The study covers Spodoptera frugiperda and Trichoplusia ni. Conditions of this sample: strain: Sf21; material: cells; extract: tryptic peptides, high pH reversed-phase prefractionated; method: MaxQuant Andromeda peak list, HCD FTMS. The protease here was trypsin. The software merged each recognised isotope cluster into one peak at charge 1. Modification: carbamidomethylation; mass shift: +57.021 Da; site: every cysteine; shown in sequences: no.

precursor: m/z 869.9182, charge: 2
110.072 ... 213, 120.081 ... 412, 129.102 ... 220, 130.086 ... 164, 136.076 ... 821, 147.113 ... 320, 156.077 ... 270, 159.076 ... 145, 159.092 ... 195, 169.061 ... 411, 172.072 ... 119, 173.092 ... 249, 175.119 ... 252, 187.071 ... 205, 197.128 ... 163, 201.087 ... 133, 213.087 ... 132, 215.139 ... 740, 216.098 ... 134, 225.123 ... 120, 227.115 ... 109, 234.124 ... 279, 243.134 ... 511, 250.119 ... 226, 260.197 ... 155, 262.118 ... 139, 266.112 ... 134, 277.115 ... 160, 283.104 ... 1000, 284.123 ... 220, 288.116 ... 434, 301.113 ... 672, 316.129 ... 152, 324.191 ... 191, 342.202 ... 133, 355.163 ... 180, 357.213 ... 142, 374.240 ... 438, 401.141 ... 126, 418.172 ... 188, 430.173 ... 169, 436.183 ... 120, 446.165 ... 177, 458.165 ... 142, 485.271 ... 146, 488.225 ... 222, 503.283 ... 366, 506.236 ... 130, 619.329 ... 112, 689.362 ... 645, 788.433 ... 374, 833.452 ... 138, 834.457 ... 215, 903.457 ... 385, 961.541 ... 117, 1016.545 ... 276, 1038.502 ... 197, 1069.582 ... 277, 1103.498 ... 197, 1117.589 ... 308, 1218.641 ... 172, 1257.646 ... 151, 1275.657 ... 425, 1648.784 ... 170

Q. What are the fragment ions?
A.
ion	m/z
b3-H2O	283.104
imm. Y	136.076
internal TL	215.139
b3	301.113
y5	689.362
y3	374.240
y11	1275.657
b2-H2O	169.061
y7	903.457
y6	788.433
y4	503.283
y1	147.113
y9	1117.589
y8	1016.545
y1-H2O	129.102
b2	187.071
imm. W	159.092
b4-H2O	446.165
y10	1218.641
internal WEN	430.173
y1-NH3	130.086
internal TL-H2O	197.128
y2	260.197
internal WE	316.129
y11-H2O	1257.646
y4-H2O	485.271
a2	159.076
y3-NH3	357.213
internal NYGT	436.183
internal GN	172.072

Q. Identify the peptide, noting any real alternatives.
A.
1. EGNYGTTLDVWENLK | 0.99